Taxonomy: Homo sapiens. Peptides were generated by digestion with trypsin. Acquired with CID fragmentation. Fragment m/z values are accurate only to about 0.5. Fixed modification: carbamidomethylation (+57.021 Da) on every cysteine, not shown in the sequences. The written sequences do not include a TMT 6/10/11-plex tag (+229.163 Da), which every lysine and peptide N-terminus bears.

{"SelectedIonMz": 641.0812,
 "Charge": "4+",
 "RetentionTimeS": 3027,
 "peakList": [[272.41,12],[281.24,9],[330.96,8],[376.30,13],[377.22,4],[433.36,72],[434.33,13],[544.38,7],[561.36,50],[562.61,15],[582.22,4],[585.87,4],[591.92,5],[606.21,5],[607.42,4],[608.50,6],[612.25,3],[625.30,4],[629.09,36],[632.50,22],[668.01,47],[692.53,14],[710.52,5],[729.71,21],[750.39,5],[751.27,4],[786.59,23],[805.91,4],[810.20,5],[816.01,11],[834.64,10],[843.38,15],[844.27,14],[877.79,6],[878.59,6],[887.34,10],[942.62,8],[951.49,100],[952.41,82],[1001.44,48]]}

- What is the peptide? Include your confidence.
  DTWFQLQHVDADSEVQGK
How sure: almost certain, 99%

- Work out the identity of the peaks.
  281.24 (y3++); 330.96 (y4++); 376.30 (y1); 377.22 (y1 M+1); 433.36 (y2); 434.33 (y2 M+1); 544.38 (y3-NH3); 561.36 (y3); 632.50 (b3); 750.39 (b10++); 834.64 (b12-H2O++); 843.38 (b12++); 887.34 (b13++); 942.62 (b14-H2O++); 951.49 (b14++); 1001.44 (b15++)